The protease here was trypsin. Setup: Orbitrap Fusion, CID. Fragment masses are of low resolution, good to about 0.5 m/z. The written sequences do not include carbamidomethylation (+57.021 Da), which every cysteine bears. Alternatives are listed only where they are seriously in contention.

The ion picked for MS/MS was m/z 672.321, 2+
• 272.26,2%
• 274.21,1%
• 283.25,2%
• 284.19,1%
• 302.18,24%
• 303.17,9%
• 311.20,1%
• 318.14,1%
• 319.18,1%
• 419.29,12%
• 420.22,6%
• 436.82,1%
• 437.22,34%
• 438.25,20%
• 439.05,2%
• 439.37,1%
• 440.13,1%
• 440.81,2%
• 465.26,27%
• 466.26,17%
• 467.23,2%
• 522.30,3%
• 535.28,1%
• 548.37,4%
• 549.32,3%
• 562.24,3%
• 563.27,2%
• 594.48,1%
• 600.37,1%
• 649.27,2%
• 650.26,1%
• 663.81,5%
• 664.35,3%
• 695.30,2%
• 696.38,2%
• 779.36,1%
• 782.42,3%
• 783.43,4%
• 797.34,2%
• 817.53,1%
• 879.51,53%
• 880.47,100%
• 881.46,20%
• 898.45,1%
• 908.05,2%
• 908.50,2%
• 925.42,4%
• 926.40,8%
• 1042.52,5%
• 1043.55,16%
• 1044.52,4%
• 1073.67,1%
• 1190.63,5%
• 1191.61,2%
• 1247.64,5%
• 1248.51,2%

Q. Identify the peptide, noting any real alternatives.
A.
  PGFYPSFEPFR, 99%

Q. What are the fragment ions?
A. 419.29 y3+ | 548.37 y4+ | 695.30 y5+ | 782.42 y6+ | 879.51 y7+ | 1042.52 y8+ | 302.18 b3+ | 465.26 b4+ | 562.24 b5+ | 925.42 b8+ | 437.22 a4+

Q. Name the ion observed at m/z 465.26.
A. The signal at m/z 465.26 is annotated b4+: the first 4 residues (PGFY), charge 1+.

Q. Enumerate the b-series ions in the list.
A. b3, b4, b5 and b8.

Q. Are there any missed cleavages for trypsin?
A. Missed cleavages: none.

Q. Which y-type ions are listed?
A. y3, y4, y5, y6, y7 and y8.